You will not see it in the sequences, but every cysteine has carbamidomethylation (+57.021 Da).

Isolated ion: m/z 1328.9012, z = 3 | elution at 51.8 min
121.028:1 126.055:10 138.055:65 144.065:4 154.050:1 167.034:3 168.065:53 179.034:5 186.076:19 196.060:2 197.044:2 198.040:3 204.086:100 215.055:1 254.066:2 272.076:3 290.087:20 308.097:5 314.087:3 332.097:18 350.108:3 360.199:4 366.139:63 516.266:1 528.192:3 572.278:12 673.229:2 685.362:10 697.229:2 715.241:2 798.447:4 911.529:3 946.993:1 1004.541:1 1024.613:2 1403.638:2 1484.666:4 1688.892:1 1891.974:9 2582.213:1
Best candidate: YTGN[+2294.8041]ASALLILPDQGR isolated at M+1
Match confidence: 90%
Runners-up: n/a
Modifications: an N-glycan of composition HexNAc5Hex6NeuGc1 on N4; Molecular formula: C161H263N27O88; Matched intensity: 84%; Bonds covered: 6 of 15; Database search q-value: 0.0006; Protein match: Serine protease inhibitor A3K (Serpina3k, P07759); Location: 267-282; Species: Mus musculus
Peak identities:
| m/z | ion |
|---|---|
| 204.086 | HexNAc |
| 138.055 | HexNAc fragment |
| 366.139 | HexHexNAc |
| 168.065 | HexNAc-2H2O |
| 290.087 | NeuGc-H2O |
| 186.076 | HexNAc-H2O |
| 572.278 | y5 |
| 685.362 | y6 |
| 1891.974 | Y1 |
| 308.097 | NeuGc |
| 360.199 | y3 |
| 798.447 | y7 |
| 144.065 | HexNAc fragment |
| 528.192 | Hex2HexNAc |
| 911.529 | y8 |
| 1024.613 | y9 |
| 1688.892 | Y0 |
| 1004.541 | b10 |

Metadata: The biological source of the sample is Mus musculus. The peptides result from digestion with trypsin. Peptides were fragmented with HCD.